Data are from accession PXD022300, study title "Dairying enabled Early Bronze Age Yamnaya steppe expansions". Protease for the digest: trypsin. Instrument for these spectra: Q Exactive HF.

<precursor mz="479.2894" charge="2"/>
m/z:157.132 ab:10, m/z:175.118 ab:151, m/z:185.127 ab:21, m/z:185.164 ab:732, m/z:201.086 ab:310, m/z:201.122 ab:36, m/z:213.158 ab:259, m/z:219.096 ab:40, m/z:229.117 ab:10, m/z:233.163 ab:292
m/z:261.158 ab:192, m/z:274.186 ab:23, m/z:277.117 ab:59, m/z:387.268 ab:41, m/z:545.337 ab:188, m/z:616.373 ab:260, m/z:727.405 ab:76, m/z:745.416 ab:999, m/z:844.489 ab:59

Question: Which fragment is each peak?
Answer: 175.118 is y1, 185.164 is a2, 201.086 is int. EA, 201.122 is int. VE-CO, 213.158 is b2, 229.117 is int. VE, 274.186 is y2, 387.268 is y3, 545.337 is y5, 616.373 is y6, 727.405 is y7-H2O, 745.416 is y7, 844.489 is y8

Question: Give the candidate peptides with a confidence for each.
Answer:
#1 LVEAGTLVR [99%]

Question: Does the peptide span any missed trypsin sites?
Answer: Missed sites: 0.

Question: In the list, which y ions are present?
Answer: y1, y2, y3, y5, y6, y7 and y8.